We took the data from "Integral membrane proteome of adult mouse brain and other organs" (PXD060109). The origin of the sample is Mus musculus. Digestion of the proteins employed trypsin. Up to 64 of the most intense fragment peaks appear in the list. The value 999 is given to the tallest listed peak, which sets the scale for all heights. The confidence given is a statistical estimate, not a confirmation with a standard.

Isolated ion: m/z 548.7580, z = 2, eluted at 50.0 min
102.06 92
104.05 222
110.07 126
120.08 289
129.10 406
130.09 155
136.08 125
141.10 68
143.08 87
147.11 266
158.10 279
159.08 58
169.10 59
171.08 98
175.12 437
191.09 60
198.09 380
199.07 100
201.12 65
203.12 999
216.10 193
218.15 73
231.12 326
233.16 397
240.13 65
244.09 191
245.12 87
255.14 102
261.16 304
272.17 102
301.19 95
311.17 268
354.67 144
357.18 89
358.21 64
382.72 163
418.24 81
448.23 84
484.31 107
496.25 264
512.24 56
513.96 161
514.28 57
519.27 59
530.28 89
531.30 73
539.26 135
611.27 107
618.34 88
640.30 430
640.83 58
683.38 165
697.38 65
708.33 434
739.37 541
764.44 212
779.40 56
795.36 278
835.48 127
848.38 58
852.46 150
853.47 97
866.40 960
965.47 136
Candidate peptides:
#1 MVASPDSYAR: 99%
Modified residues: none | Mass error: -0.4 ppm | Intensity explained: 36% | Source protein: Alpha-sarcoglycan (Sgca, P82350) | Residues whose order the peaks leave open: P5-D6, S7-A9
Assignments:
175.12 y1
496.25 y4
708.33 y6
354.67 y6²⁺
795.36 y7
866.40 y8
965.47 y9
231.12 b2
203.12 a2
104.05 immonium M
136.08 immonium Y